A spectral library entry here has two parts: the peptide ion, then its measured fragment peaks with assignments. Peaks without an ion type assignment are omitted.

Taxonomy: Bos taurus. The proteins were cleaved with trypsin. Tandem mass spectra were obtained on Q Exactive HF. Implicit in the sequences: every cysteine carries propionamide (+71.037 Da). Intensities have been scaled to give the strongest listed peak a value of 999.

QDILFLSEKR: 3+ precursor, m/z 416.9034
101.07 136 a1+
102.06 293 imm. E
120.08 999 imm. F
175.12 287 y1+
226.08 81 b2-H2O+
303.21 143 y2+
308.17 247 y5-NH3++
316.69 95 y5++
390.22 205 y6++
432.25 64 y3+
446.77 75 y7++
452.25 131 b4-H2O+
519.29 466 y4+
599.31 100 b5-H2O+
632.37 191 y5+
779.44 72 y6+
Posterior probability: 0.99

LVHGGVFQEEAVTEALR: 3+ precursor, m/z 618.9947
158.09 108 y1-NH3+
173.13 139 int. VT-CO
175.12 797 y1+
201.12 118 int. VT
231.10 156 int. TE
276.13 182 int. FQ
359.24 170 y3+
464.26 124 b5+
484.26 93 b9++
488.28 300 y4+
548.78 102 b10++
563.33 331 b6+
589.33 999 y5+
688.40 565 y6+
710.40 334 b7+
759.44 588 y7+
838.46 219 b8+
888.48 323 y8+
967.51 169 b9+
1017.53 194 y9+
1167.58 150 b11+
Posterior probability: 0.99

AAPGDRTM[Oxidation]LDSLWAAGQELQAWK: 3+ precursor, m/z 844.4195
201.12 172 int. SL
333.19 424 y2+
341.14 207 int. APGD
404.23 146 y3+
532.28 217 y4+
622.80 147 b12++
645.37 134 y5+
715.84 364 b13++
751.36 297 b14++
959.50 981 y8+
991.48 183 b19-H2O++
1030.53 999 y9+
1101.57 656 y10+
1131.51 302 b11+
1244.59 620 b12+
1287.64 303 y11+
Posterior probability: 0.99

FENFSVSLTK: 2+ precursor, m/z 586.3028
84.04 92 imm. E-H2O
84.08 164 imm. K-NH3
86.10 576 imm. L/I
87.06 45 imm. N
102.06 112 imm. E
120.08 999 imm. F
129.10 326 y1-H2O+
130.09 51 y1-NH3+
147.11 165 y1+
173.13 65 int. SL-CO
187.11 29 int. SV
201.12 68 int. SL
234.12 61 int. NF-CO
248.16 65 y2+
249.12 477 a2+
262.12 35 int. NF
277.12 230 b2+
361.24 44 y3+
391.16 86 b3+
448.28 117 y4+
547.35 34 y5+
634.38 171 y6+
781.45 82 y7+
878.46 41 y8-NH3+
895.48 214 y8+
1024.54 34 y9+
Posterior probability: 0.99

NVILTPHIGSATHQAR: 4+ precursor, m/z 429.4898
175.12 371 y1+
186.12 999 a2+
214.12 247 b2+
246.16 99 y2+
359.86 349 y10+++
392.21 407 y11+++
414.21 94 y8++
461.75 110 y9-H2O++
470.75 107 y9++
539.28 556 y10++
587.81 444 y11++
827.41 471 y8+
940.50 329 y9+
Posterior probability: 0.99